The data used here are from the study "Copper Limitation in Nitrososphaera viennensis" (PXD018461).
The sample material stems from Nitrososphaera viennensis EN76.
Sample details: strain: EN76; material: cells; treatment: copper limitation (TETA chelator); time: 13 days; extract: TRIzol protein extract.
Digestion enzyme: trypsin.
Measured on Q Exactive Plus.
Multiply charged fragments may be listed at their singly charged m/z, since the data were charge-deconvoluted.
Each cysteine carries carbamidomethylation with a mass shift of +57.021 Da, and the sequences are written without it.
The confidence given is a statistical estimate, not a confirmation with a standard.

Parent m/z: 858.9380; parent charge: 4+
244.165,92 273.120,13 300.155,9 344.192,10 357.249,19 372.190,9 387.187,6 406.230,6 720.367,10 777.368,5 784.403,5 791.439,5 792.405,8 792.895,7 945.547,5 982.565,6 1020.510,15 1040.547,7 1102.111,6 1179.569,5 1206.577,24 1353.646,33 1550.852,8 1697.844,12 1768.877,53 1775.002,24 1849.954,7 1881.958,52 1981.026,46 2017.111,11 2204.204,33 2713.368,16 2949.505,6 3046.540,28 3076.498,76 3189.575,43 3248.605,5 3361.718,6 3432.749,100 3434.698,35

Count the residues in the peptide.
Number of residues: 32.

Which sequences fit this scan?
ALDSPHVGHVVREADNAIVVFGEGGDRYDIPK, 0.99

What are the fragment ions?
244.165 -> y2; 300.155 -> b3; 357.249 -> y3; 387.187 -> b4; 720.367 -> b7; 791.439 -> y6; 792.405 -> b15++; 1020.510 -> y9; 1040.547 -> b20++; 1206.577 -> y11; 1353.646 -> y12; 1697.844 -> b16; 1768.877 -> b17; 1849.954 -> y17; 1881.958 -> b18; 1981.026 -> b19; 2713.368 -> y25; 2949.505 -> y27; 3046.540 -> y28; 3076.498 -> b29; 3189.575 -> b30; 3248.605 -> y30; 3361.718 -> y31; 3432.749 -> p